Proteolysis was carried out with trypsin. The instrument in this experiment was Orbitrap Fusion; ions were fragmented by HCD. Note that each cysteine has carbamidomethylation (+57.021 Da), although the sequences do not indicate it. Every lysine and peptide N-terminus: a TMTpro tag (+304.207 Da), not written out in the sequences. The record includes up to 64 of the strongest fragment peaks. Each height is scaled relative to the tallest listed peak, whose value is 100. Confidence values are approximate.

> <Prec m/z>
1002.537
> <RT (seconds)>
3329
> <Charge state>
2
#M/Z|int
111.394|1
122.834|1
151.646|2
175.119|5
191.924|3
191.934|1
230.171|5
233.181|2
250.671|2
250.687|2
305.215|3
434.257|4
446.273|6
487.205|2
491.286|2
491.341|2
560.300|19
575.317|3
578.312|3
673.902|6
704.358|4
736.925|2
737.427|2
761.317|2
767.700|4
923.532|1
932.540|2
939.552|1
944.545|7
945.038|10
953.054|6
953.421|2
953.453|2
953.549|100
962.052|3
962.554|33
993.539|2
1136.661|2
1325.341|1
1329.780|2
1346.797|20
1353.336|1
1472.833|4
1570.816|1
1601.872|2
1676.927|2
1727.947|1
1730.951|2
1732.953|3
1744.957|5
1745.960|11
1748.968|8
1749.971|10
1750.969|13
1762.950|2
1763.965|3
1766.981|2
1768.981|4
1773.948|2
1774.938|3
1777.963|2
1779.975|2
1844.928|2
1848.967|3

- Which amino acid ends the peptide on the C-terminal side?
  R (arginine).

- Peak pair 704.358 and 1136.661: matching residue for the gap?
  Gap: 432.303 | Match: lysine (K) with a TMTpro tag | Residue mass: 432.302

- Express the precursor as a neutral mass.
  2003.059 Da, i.e. (m/z − 1.00728) × 2.

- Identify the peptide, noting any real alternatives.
  EGS(ph)PLKEESLAR
Conf.: firm

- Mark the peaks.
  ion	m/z
p-H3PO4++	953.549
y9	1346.797
b3-H3PO4	560.300
y4	446.273
y9++	673.902
y1	175.119
b1	434.257
y11-H3PO4	1472.833
y6	704.358
y5	575.317
cleaved tag	305.215
y7	1136.661
p-H2O++	993.539
y9-NH3	1329.780
y11-H3PO4++ isotope	737.427
y11-H3PO4++	736.925
y11	1570.816

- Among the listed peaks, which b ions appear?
  b1.

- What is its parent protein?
  Ermin (Ermn, Q5EBJ4), residues 209 to 220.